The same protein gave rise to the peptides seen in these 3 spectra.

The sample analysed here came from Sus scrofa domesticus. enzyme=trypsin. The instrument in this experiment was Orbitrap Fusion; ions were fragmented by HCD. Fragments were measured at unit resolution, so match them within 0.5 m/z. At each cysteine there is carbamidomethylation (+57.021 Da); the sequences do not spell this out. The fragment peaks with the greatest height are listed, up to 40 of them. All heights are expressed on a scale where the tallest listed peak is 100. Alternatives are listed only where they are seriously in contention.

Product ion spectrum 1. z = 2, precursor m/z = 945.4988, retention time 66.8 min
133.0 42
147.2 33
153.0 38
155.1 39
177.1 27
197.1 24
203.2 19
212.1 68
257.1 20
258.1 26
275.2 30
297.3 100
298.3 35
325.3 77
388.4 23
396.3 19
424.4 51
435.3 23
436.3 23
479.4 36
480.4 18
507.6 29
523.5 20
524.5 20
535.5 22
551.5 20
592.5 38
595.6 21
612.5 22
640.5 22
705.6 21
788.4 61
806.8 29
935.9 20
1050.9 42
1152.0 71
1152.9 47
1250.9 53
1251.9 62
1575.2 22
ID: DSLPGGIVTDETLGFIQK
Estimated confidence: confident, 99%
Annotation: 147.2 is y1, 275.2 is y2, 388.4 is y3, 535.5 is y4, 592.5 is y5, 705.6 is y6, 806.8 is y7, 935.9 is y8, 1050.9 is y9, 1152.0 is y10, 1250.9 is y11, 1575.2 is y15, 788.4 is y15(2+), 203.2 is b2, 640.5 is b7, 612.5 is a7, 1152.9 is y10 isotope

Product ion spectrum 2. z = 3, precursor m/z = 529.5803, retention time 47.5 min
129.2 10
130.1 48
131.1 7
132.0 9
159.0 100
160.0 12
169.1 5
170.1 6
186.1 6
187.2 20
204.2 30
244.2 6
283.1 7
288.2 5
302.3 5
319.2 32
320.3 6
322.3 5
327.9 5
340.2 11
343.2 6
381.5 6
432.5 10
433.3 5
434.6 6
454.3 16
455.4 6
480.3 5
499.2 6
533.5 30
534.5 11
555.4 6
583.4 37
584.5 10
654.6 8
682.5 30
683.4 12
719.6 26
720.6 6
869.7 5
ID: DSHNEVWWTIDGK
Estimated confidence: confident, 99%
Annotation: 204.2 is y2, 319.2 is y3, 432.5 is y4, 533.5 is y5, 719.6 is y6, 340.2 is b3, 454.3 is b4, 583.4 is b5, 682.5 is b6, 129.2 is y1-18, 187.2 is y2-17, 302.3 is y3-17, 322.3 is b3-18, 159.0 is imm W, 455.4 is b4 isotope, 534.5 is y5 isotope, 584.5 is b5 isotope, 683.4 is b6 isotope, 720.6 is y6 isotope

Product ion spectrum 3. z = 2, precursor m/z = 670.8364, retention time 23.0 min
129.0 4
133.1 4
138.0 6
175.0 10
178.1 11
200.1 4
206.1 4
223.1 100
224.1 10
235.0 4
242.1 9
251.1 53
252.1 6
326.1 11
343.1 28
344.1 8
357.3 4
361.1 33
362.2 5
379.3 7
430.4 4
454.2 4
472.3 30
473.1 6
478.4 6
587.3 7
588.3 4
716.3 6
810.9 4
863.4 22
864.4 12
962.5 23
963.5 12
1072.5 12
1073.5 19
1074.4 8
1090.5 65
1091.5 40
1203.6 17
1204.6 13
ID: HIQVFEDEPAR
Estimated confidence: confident, 99%
Annotation: 175.0 is y1, 343.1 is y3, 472.3 is y4, 587.3 is y5, 716.3 is y6, 863.4 is y7, 962.5 is y8, 1090.5 is y9, 1203.6 is y10, 251.1 is b2, 379.3 is b3, 478.4 is b4, 326.1 is y3-17, 454.2 is y4-18, 1072.5 is y9-18, 1073.5 is y9-17, 361.1 is b3-18, 223.1 is a2, 473.1 is y4 isotope, 588.3 is y5 isotope, 864.4 is y7 isotope, 963.5 is y8 isotope, 1074.4 is y9-17 isotope, 1091.5 is y9 isotope, 1204.6 is y10 isotope

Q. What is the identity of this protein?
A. Interleukin-1 receptor accessory protein (IL1RAP, A0A0B8RVT3).

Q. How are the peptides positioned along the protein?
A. HIQVFEDEPAR (34-44), DSHNEVWWTIDGK (275-287), DSLPGGIVTDETLGFIQK (441-458).

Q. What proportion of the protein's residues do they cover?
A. Of 568 residues, they cover 42 (7%).